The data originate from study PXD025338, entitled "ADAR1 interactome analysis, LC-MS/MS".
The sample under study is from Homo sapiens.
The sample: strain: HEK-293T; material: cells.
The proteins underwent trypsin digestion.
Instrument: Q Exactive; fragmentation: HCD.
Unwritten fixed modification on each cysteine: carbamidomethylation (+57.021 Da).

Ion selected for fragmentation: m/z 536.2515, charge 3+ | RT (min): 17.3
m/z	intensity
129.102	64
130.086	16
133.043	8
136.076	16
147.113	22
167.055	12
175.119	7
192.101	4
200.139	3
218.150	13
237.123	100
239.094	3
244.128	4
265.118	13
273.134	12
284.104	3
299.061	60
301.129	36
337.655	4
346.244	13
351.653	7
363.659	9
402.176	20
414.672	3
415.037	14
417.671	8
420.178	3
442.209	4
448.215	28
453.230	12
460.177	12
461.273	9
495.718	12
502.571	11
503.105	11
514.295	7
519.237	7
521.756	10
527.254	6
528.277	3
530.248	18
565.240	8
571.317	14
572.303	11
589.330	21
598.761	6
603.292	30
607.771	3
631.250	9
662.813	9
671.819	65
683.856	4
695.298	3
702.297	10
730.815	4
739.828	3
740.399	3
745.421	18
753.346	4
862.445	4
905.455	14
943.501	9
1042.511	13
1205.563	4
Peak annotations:
* 147.113 = y1 +K
* 218.150 = y2 +A
* 346.244 = y3 +K
* 461.273 = y4 +D
* 589.330 = y5 +Q
* 745.421 = y7 +GV
* 905.455 = y8 +C
* 453.230 = y8++
* 1042.511 = y9 +H
* 521.756 = y9++
* 1205.563 = y10 +Y
* 603.292 = y10++
* 671.819 = y11++ +H
* 448.215 = y11+++
* 753.346 = y12++ +Y
* 502.571 = y12+++
* 265.118 = b2 +TY
* 402.176 = b3 +H
* 565.240 = b4 +Y
* 702.297 = b5 +H
* 351.653 = b5++
* 460.177 = b7++ +CG
* 631.250 = b10++ +VQD
* 695.298 = b11++ +K
* 730.815 = b12++ +A
* 129.102 = y1-H2O
* 130.086 = y1-NH3
* 200.139 = y2-H2O
* 571.317 = y5-H2O
* 572.303 = y5-NH3
* 662.813 = y11-H2O++
* 237.123 = a2
* 530.248 = precursor-H2O+++
* 244.128 = int(DK)
* 273.134 = int(YH-CO)
* 301.129 = int(YH)
* 133.043 = C(cam) immonium
* 136.076 = Y immonium
First choice: TYHYHCGVQDKAK
Est. probability: 99%
Formula: C70H103N21O21S
Calculated monoisotopic mass: 1605.7358 Da
Error: -2.0 ppm
Share of listed intensity explained: 76%
From protein: PHD finger protein 6 (PHF6, Q8IWS0)
Residues the ladder does not order: none